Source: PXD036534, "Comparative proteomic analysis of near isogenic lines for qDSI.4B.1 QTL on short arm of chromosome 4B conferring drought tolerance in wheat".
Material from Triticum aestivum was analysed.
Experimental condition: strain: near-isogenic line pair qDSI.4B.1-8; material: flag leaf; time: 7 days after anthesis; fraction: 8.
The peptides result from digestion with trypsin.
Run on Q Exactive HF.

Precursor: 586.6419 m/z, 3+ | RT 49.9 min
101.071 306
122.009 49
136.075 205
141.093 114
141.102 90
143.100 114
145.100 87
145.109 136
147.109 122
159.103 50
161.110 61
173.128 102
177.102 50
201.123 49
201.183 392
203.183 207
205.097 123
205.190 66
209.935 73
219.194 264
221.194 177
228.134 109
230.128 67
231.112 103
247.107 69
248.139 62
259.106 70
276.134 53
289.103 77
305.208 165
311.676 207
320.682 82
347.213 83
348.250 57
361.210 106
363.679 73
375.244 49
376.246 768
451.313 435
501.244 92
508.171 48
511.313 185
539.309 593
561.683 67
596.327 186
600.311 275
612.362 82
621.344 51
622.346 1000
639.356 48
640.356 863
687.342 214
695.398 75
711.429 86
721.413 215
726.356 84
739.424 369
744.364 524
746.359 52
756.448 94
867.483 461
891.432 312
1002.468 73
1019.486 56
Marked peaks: b(3)-H2O (622.346) | b(3) (640.356) | b(1) (376.246) | b(2) (539.309) | y(4) (744.364) | b(5) (867.483) | y(1) (451.313) | b(4) (739.424) | y(5) (891.432) | Imm-Q (101.071) | y(2) (600.311) | b(4)-H2O (721.413) | y(3) (687.342) | Imm-Y (136.075) | a(2) (511.313) | intact tag (305.208) | internal FG (205.097) | internal VQ (228.134) | internal TV-CO (173.128) | y(6)-H2O++ (501.244) | a(4) (711.429) | y(4)-H2O (726.356) | a(3) (612.362) | y(4)-H2O++ (363.679) | y(6)-NH3 (1002.468) | internal QF-CO (248.139) | a(1) (348.250) | y(6) (1019.486) | internal QF (276.134) | internal FG-CO (177.102) | internal TV (201.123)
Best match: [iTRAQ8plex]-AYTVQFGSC[Methylthio]K[iTRAQ8plex]
Confidence: very strong, 99%
Monoisotopic mass: 1756.9102 Da; Precursor error: -3.6 ppm; Intensity explained: 69%; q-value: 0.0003; Order not fixed by the main ion series: none